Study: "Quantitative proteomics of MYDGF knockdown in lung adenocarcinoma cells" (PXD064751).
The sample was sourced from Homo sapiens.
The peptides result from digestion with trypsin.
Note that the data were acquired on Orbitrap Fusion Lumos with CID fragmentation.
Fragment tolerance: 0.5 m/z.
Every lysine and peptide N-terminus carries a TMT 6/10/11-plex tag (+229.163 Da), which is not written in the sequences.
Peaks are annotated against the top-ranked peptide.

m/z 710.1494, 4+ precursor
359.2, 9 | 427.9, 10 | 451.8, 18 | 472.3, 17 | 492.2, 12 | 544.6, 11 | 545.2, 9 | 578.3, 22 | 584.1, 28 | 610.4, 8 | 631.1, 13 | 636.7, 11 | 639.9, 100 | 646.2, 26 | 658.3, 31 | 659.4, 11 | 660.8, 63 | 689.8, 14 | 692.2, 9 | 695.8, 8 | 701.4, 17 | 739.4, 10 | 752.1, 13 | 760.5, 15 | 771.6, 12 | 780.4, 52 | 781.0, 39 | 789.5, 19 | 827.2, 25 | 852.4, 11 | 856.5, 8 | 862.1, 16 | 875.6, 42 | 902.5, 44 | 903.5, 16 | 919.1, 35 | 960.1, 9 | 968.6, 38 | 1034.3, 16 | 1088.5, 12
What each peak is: 359.2 [y3] | 451.8 [y7^2] | 472.3 [y4] | 545.2 [b3] | 639.9 [b9^2] | 658.3 [y5 or b4] | 689.8 [y15^3] | 752.1 [y10^2] | 771.6 [b5] | 780.4 [y11^2] | 862.1 [y12^2] | 875.6 [b12^2] | 902.5 [y7] | 903.5 [y7+i] | 919.1 [y13^2] | 968.6 [b13^2] | 1034.3 [y15^2] | 1088.5 [y8]
Leading candidate: MIAILTENYGGKWPFWLSPR
Match confidence: 99%
Other possibilities: none in contention
Modified residues: only the fixed ones
Chemical formula: C130[13C]8H207N29[15N]2O31S
Bonds covered: 10 of 19
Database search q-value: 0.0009
Protein: Threonine--tRNA ligase 1, cytoplasmic (TARS1, P26639)
Protein's organism: Homo sapiens
Neutral mass: 2836.568 Da
Order taken from the database: M1-A3, T6-E7, G11-K12, P14-W16, S18-R20